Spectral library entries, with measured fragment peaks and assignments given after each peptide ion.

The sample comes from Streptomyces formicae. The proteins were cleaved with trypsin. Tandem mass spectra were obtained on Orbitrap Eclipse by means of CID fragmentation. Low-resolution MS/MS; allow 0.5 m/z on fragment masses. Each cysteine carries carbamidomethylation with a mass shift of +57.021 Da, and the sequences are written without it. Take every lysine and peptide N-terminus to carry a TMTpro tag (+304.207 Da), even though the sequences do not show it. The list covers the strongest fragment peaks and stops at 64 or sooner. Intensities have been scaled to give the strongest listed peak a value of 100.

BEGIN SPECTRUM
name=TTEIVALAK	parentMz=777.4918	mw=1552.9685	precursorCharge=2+
406.26, 19% = b1
451.28, 62% = y1
489.31, 6% = b2-H2O
507.23, 8% = b2
522.36, 67% = y2
523.28, 7% = y2 iso1
589.29, 10%
635.47, 43% = y3
636.37, 37%
658.15, 6%
664.30, 7%
677.44, 17%
688.19, 5%
702.52, 13%
703.92, 7%
706.51, 69% = y4
711.28, 7%
719.83, 23%
720.30, 10%
729.46, 7%
741.05, 9%
742.36, 36%
742.82, 36%
746.42, 9%
749.43, 56% = b4
750.38, 7% = b4 iso1
750.82, 13%
751.39, 12%
755.39, 11%
756.23, 13%
759.41, 31%
759.95, 8%
768.46, 43% = precursor-H2O++
805.59, 43% = y5
806.29, 5%
847.20, 5%
848.47, 79% = b5
849.54, 8% = b5 iso1
859.48, 8%
885.80, 9%
886.34, 5%
918.60, 28% = y6
919.51, 65% = b6
920.42, 9% = b6 iso1
984.48, 8%
1032.59, 75% = b7
1033.57, 11% = b7 iso1
1047.64, 9% = y7
1103.62, 60% = b8
1104.61, 10% = b8 iso1
1148.75, 40% = y8
1249.75, 12%
1272.04, 6%
1321.79, 6%
1324.79, 23%
1392.82, 26%
1393.79, 45%
1394.35, 6%
1394.86, 14%
1395.78, 16%
1396.77, 28%
1397.87, 56%
1398.90, 100%
1399.87, 28%
END SPECTRUM
Confidence in the match: near certain

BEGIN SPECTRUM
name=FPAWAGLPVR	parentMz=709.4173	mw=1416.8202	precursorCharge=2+
354.18, 6% = y3-NH3
371.22, 6% = y3
424.30, 14% = a1
451.15, 4%
452.27, 55% = b1
452.84, 3%
541.41, 3% = y5
549.31, 3% = b2
562.29, 5%
577.24, 3%
592.46, 3% = a3
599.76, 4%
628.33, 4%
628.84, 4%
635.71, 6%
636.20, 5%
636.70, 4%
649.00, 4%
650.47, 5%
659.88, 5%
660.28, 4%
660.59, 5%
664.55, 4%
668.77, 4%
674.25, 11%
674.68, 36%
679.38, 5%
683.46, 4%
688.31, 5%
688.89, 9%
691.23, 12%
691.61, 4%
700.30, 8% = precursor-H2O++
700.78, 5%
748.44, 4%
798.44, 5% = y7
806.46, 3% = b4
838.41, 4%
877.52, 5% = b5
921.53, 3%
934.47, 5% = b6
966.14, 5%
966.53, 100% = y9
967.52, 18% = y9 iso1
968.19, 4%
984.45, 3%
1047.59, 22% = b7
1048.48, 4% = b7 iso1
1113.44, 5%
1113.80, 4%
1188.64, 6%
1243.42, 3%
1243.77, 4% = b9
1256.76, 5%
1257.67, 46%
1258.68, 20%
1259.70, 13%
1260.66, 23%
1261.73, 28%
1262.67, 35%
1263.70, 29%
1264.57, 7%
1286.64, 3%
1291.72, 3%
END SPECTRUM
Confidence in the match: near certain

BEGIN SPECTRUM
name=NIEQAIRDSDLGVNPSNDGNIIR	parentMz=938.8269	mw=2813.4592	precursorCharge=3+
419.24, 3% = b1
451.33, 8%
564.49, 7%
565.35, 6%
572.39, 38% = y5
573.35, 5% = y5 iso1
574.31, 15%
586.91, 7%
622.97, 100% = b8++
661.42, 7% = b3
677.48, 5%
723.93, 49% = b10++
724.46, 13%
780.43, 4% = b11++
858.51, 8% = b13++
860.55, 4% = b5
915.45, 14% = b14++
915.95, 7%
973.56, 4% = b6
985.51, 9% = y9
1068.96, 4%
1077.51, 5% = y20++
1078.02, 4%
1084.58, 4%
1087.52, 5%
1088.54, 5%
1089.56, 4%
1090.53, 3%
1099.48, 6% = y10
1113.52, 4%
1114.13, 5%
1122.06, 35% = b18++
1122.53, 31%
1123.13, 4%
1199.02, 4%
1207.58, 3% = b20++
1208.16, 4%
1244.66, 3% = b8
1255.56, 5% = y12
1264.59, 3%
1292.61, 3%
1319.10, 4%
1319.60, 3%
1320.63, 10%
1321.17, 10% = b22++
1321.68, 4%
1322.16, 4%
1327.13, 3%
1327.65, 16%
1328.13, 16%
1328.59, 12%
1329.13, 17%
1329.62, 25%
1330.12, 22%
1330.61, 21%
1331.17, 13%
1368.72, 35% = y13
1369.71, 18% = y13 iso1
1553.73, 3% = y15-NH3
1570.79, 55% = y15
1571.76, 26% = y15 iso1
1639.81, 4%
1667.76, 4% = y16-H2O
1685.71, 3% = y16
END SPECTRUM
Confidence in the match: near certain

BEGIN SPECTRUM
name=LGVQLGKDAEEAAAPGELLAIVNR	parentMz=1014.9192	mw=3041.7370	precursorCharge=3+
418.30, 7% = b1
574.45, 6% = b3
652.92, 13% = b7++
653.51, 7%
702.46, 9% = b4
710.47, 68% = b8++
711.08, 58%
745.93, 7% = b9++
746.43, 7%
798.59, 6%
810.54, 9% = b10++
811.07, 7%
815.53, 9% = b5
872.62, 8% = b6
874.97, 10% = b11++
875.65, 14%
910.44, 12% = b12++ or y8-NH3
911.10, 18%
945.99, 15%
946.52, 26% = b13++
947.09, 6%
955.02, 6%
973.24, 6%
981.54, 28%
982.04, 47% = b14++
982.62, 16%
993.02, 9%
997.56, 9%
1081.65, 50% = y10
1082.65, 35% = y10 iso1
1083.65, 7%
1115.12, 13%
1152.69, 14% = y11
1153.70, 12% = y11 iso1
1171.47, 10% = y20++
1223.71, 11% = y12
1224.70, 10% = y12 iso1
1227.14, 6%
1235.67, 6% = y21++
1236.70, 6%
1263.72, 6%
1264.76, 19%
1265.76, 11%
1272.24, 8%
1294.74, 11% = y13
1295.75, 11%
1313.69, 19% = y23++
1314.25, 12%
1407.76, 13%
1423.80, 7% = y14
1424.79, 8%
1435.76, 11%
1436.29, 12%
1443.74, 9%
1444.29, 39%
1444.80, 100%
1445.30, 53%
1445.81, 11%
1553.88, 6%
1623.87, 41% = y16
1624.85, 57%
1625.82, 20%
1738.85, 7% = y17
1739.89, 11%
END SPECTRUM
Confidence in the match: near certain